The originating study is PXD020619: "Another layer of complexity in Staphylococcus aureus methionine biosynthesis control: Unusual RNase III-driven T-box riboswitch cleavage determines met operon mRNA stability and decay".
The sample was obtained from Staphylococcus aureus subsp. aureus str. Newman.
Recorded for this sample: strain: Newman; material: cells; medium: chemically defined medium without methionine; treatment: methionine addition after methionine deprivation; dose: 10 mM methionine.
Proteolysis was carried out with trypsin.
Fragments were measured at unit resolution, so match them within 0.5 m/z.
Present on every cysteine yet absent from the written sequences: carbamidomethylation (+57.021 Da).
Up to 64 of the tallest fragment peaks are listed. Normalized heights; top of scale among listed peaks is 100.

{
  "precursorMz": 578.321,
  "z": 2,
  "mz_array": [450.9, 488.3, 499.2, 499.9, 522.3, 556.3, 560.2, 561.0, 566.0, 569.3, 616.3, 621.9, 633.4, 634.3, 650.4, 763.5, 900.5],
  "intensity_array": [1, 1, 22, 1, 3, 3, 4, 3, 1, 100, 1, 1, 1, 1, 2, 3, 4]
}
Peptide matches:
1) GTPHIQPNGVK[Label:13C(6)15N(2)]	99%
Mods: a heavy SILAC label on K11
Theoretical neutral mass: 1154.6288 Da
Bonds covered: 5 of 10
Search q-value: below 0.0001
From protein: Purine nucleoside phosphorylase DeoD-type (deoD, A0A0H3K9T7)
Protein's organism: Staphylococcus aureus
Measured neutral mass: 1154.627 Da
Matched peaks:
m/z 522.3: y5
m/z 650.4: y6
m/z 763.5: y7
m/z 900.5: y8
m/z 499.2: y9 2+
m/z 488.3: b5-H2O
m/z 616.3: b6-H2O
m/z 569.3: parent-H2O 2+